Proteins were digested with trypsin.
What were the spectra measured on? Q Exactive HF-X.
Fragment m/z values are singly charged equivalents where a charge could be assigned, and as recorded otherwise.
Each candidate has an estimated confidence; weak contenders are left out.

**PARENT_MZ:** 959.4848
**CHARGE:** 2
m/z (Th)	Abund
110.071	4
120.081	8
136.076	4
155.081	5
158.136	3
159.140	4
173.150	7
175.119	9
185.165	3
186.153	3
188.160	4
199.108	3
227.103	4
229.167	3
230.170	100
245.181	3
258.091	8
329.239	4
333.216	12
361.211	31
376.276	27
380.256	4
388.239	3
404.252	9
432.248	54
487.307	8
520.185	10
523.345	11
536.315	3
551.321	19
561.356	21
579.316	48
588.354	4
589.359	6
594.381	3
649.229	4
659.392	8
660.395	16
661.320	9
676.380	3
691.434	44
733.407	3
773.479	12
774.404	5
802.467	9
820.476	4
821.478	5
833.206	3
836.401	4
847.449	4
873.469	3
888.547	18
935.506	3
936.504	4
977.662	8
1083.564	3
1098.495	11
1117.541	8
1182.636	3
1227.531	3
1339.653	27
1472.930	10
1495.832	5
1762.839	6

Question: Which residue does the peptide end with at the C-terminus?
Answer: It is lysine (K).

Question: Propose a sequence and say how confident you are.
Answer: (+229.16)-MAFPC(+57.02)FDEPAFK(+229.16) 0.99

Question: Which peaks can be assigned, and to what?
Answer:
| m/z | ion |
|---|---|
| 120.08 | immonium F |
| 199.11 | internal-EP-CO |
| 227.10 | internal-EP |
| 230.17 | cleaved tag |
| 258.09 | internal-PC(+57.02) |
| 333.22 | a1 |
| 361.21 | b1 |
| 376.28 | y1 |
| 404.25 | a2 |
| 432.25 | b2 |
| 520.19 | internal-PC(+57.02)FD |
| 523.35 | y2 |
| 551.32 | a3 |
| 579.32 | b3 |
| 594.38 | y3 |
| 649.23 | internal-PC(+57.02)FDE |
| 661.32 | y9-H2O++ |
| 691.43 | y4 |
| 802.47 | y5-H2O |
| 820.48 | y5 |
| 836.40 | b5 |
| 935.51 | y6 |
| 936.50 | y6 M+1 |
| 1098.50 | b7 |
| 1227.53 | b8 |
| 1339.65 | y9 |